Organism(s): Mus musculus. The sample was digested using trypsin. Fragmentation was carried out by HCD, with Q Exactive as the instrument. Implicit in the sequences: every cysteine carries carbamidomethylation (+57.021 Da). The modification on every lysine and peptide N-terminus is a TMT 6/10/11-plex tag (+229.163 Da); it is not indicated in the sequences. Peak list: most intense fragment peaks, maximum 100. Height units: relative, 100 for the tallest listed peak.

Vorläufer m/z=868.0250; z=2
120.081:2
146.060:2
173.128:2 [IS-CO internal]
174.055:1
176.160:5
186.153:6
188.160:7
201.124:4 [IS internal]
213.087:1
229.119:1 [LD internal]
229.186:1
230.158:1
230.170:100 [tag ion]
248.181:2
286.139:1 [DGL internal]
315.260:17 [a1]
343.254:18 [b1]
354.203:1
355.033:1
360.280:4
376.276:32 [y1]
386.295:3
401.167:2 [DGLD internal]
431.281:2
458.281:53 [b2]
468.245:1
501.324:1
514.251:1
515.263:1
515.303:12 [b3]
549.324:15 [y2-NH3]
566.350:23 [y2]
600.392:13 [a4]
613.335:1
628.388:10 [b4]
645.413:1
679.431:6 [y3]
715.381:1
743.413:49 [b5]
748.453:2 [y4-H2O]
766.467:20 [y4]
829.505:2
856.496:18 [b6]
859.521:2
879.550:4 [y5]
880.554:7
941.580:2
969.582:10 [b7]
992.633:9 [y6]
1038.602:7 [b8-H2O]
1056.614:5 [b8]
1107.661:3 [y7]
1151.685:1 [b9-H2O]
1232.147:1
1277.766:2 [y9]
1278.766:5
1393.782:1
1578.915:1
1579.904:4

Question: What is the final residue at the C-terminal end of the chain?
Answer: Lysine (K)

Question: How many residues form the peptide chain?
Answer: The peptide has 11 residues.

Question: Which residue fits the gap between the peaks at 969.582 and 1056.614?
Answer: Peak-to-peak difference 87.032; matches serine (S), residue mass 87.032.

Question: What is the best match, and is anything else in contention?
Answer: LDGLDLISIW(+3.99)K (90%)

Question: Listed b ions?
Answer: b1, b2, b3, b4, b5, b6, b7 and b8.